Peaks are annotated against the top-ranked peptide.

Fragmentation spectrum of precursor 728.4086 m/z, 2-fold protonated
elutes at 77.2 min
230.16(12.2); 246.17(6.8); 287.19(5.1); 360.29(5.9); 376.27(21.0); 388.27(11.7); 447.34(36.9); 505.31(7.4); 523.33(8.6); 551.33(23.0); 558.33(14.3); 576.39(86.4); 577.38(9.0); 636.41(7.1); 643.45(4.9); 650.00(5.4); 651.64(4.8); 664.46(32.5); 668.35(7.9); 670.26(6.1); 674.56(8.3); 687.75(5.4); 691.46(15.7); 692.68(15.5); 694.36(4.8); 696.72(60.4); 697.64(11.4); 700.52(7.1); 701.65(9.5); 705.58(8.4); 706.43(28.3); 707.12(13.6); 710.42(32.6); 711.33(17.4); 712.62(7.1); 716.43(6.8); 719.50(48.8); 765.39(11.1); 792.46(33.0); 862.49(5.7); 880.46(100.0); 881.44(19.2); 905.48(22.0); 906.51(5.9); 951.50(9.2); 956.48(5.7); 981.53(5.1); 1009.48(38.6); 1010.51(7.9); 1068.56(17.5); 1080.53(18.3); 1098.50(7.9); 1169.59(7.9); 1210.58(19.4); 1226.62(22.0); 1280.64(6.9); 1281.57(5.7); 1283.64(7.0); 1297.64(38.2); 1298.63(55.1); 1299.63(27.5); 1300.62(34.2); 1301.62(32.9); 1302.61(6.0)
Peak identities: b1 at 287.19, a2 at 360.29, y1 at 376.27, b2 at 388.27, y2 at 447.34, a3 at 523.33, b3 at 551.33, y3-H2O at 558.33, y3 at 576.39, y3 13C at 577.38, a4 at 636.41, b4 at 664.46, y4 at 691.46, precursor-H2O++ at 719.50, b5 at 765.39, y5 at 792.46, b6-H2O at 862.49, b6 at 880.46, b6 13C at 881.44, y6 at 905.48, y6 13C at 906.51, a7 at 981.53, b7 at 1009.48, b7 13C at 1010.51, y7 at 1068.56, b8 at 1080.53, y8 at 1169.59
Ranked matches:
#1 (tmt)-GTYLTN(deam)EAK(tmt) - very high, 99%
Monoisotopic mass: 1454.8023 Da
Intensity explained: 52%
Cleavages seen: 8 of 8
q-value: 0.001
From protein: Cell adhesion molecule 2 (Cadm2, Q8BLQ9)
Observed mass: 1454.803 Da
Residues whose order the peaks leave open: none

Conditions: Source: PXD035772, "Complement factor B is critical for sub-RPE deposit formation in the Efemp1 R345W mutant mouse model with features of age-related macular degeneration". organism=Mus musculus. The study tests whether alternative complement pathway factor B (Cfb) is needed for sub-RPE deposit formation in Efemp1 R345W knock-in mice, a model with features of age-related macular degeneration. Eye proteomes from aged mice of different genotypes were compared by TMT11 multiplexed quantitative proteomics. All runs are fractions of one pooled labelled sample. Proteins were cut into peptides with trypsin. Note that the data were acquired on Orbitrap Fusion Lumos with CID fragmentation. Fragment m/z values are accurate only to about 0.5.